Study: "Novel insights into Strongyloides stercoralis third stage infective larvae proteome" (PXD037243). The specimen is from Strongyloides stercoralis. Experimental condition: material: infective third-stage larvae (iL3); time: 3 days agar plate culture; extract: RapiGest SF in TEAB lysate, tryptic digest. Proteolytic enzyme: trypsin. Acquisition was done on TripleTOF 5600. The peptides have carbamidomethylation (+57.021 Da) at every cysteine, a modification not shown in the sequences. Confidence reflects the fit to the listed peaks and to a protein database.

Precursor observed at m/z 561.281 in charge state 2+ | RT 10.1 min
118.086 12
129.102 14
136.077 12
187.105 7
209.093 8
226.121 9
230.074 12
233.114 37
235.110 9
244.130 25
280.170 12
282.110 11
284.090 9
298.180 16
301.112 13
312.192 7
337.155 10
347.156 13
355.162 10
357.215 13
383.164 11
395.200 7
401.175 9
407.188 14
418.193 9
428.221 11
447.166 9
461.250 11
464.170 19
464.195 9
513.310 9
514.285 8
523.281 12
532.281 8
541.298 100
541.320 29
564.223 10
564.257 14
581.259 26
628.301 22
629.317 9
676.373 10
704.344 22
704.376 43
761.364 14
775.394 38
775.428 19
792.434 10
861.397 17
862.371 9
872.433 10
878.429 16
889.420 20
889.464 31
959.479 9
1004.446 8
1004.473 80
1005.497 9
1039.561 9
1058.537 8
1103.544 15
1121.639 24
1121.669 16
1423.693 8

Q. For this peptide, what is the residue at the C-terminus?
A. Valine (V).

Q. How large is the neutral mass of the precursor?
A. Computed: 1120.547 Da. Method: (m/z − 1.00728) × 2.

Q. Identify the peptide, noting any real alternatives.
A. KDPSIYANDV
Posterior probability: 0.99
Other contenders: none in contention

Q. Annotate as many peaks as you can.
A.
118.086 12 y1
129.102 14 ?
136.077 12 Imm-Y
187.105 7 ?
209.093 8 ?
226.121 9 b2-H2O
230.074 12 ?
233.114 37 y2
235.110 9 internal YA
244.130 25 b2
280.170 12 ?
282.110 11 ?
284.090 9 ?
298.180 16 ?
301.112 13 ?
312.192 7 ?
337.155 10 ?
347.156 13 y3
355.162 10 ?
357.215 13 ?
383.164 11 ?
395.200 7 ?
401.175 9 ?
407.188 14 ?
418.193 9 y4
428.221 11 b4
447.166 9 ?
461.250 11 ?
464.170 19 ?
464.195 9 ?
513.310 9 ?
514.285 8 ?
523.281 12 b5-H2O
532.281 8 internal PSIYA
541.298 100 b5
541.320 29 ?
564.223 10 ?
564.257 14 ?
581.259 26 y5
628.301 22 ?
629.317 9 ?
676.373 10 ?
704.344 22 ?
704.376 43 ?
761.364 14 ?
775.394 38 b7
775.428 19 ?
792.434 10 ?
861.397 17 y8-NH3
862.371 9 ?
872.433 10 ?
878.429 16 y8
889.420 20 ?
889.464 31 ?
959.479 9 ?
1004.446 8 ?
1004.473 80 b9
1005.497 9 ?
1039.561 9 ?
1058.537 8 ?
1103.544 15 ?
1121.639 24 ?
1121.669 16 ?
1423.693 8 ?

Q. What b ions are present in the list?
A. b2, b4, b5, b7 and b9.

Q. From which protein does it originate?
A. Cytochrome b-c1 complex subunit 8 (A0AAF5D0N4), residues 267 to 276; number of other genes with the same peptide: 1.